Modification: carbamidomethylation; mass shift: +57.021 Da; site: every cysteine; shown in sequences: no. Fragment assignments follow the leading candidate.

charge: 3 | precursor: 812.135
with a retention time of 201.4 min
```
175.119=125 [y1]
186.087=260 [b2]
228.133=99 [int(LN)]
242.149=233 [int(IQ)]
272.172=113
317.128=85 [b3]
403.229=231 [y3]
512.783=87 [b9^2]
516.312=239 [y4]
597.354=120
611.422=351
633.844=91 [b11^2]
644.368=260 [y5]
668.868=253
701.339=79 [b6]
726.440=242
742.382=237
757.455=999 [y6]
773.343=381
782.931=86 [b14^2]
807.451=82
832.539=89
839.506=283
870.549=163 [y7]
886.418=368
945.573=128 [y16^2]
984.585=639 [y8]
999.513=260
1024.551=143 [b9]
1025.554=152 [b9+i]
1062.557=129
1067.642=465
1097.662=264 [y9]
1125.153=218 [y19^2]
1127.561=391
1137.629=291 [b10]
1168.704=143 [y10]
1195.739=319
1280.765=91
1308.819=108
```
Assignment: GQMIDRPLLLQ[Deamidated]ALNIIQLVER
P(correct): 98%
Mods: deamidation on Q11; Formula: C108H188N30O31S; Matched intensity: 54%; Bonds covered: 15 of 20; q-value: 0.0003; Organism: Caenorhabditis elegans; Precursor neutral mass: 2433.383 Da

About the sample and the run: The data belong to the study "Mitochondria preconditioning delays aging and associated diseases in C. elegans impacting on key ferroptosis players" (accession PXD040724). Sampled organism(s): Caenorhabditis elegans. Recorded for this sample: material: whole worms; extract: tryptic digest of worm lysate. Protein digestion was performed with trypsin. Mass spectrometer used: Q Exactive.